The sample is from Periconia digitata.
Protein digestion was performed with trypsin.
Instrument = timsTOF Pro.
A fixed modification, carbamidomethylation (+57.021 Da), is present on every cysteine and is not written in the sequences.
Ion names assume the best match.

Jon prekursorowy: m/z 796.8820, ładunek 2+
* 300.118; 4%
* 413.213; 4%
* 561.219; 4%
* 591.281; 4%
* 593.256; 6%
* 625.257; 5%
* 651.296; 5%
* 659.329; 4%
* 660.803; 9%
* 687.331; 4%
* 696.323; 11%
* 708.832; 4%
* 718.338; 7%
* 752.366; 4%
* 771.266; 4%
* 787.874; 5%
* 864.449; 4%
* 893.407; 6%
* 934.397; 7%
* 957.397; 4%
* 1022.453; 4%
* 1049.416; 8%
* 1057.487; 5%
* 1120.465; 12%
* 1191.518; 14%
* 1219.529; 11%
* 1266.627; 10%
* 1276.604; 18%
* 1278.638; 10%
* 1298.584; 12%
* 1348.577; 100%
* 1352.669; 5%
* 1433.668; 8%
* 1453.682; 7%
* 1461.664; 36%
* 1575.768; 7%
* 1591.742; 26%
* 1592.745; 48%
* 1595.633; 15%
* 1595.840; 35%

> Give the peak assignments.
* 1266.627 = y12
* 934.397 = b8
* 1049.416 = b9
* 1120.465 = b10
* 1219.529 = b11
* 1348.577 = b12
* 1461.664 = b13
* 1433.668 = a13
* 787.874 = parent-H2O++
* 1592.745 = parent

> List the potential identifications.
YYGGNEHIDAVELL, 99%